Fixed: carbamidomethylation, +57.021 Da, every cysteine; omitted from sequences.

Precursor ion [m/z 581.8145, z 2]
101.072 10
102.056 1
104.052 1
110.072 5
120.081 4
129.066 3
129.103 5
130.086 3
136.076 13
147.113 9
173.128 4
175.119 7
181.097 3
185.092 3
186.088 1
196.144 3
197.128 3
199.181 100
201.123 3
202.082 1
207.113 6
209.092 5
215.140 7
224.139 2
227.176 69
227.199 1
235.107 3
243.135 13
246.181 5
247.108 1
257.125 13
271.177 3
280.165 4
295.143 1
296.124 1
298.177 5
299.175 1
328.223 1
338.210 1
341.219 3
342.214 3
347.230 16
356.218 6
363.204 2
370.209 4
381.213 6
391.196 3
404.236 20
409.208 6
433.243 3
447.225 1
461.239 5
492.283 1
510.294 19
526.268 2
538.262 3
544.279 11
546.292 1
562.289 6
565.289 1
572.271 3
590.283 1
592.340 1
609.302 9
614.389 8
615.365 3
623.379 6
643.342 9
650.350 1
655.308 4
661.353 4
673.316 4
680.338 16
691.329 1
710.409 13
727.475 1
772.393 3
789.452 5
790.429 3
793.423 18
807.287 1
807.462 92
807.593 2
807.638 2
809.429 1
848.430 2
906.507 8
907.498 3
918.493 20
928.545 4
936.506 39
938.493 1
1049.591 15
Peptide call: AGQILAAFSER (90%)
PTMs: none
Chemical formula: C51H83N15O16
Theoretical neutral mass: 1161.6142 Da
Error: +0.2 ppm
Protein: Spermatosis associated 20 (SPATA20, A0A8V1ALD0)
Organism: Gallus gallus
Precursor neutral mass: 1161.614 Da
Fragment assignments: y7 at 793.423, y6 at 680.338, b3 at 257.125, a2 at 101.072, y5 at 609.302, y8 at 906.507, y1 at 175.119, F immonium at 120.081, b4 at 370.209, b2 at 129.066, y3 at 391.196, y4 at 538.262, a4 at 342.214, E immonium at 102.056, y10^2 at 546.292

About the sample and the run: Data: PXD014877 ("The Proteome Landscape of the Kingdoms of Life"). Recorded for this sample: organism: Gallus gallus; fraction: high-pH fraction 7. The protein sample was treated with trypsin for digestion. MS/MS on Q Exactive, fragmentation by HCD.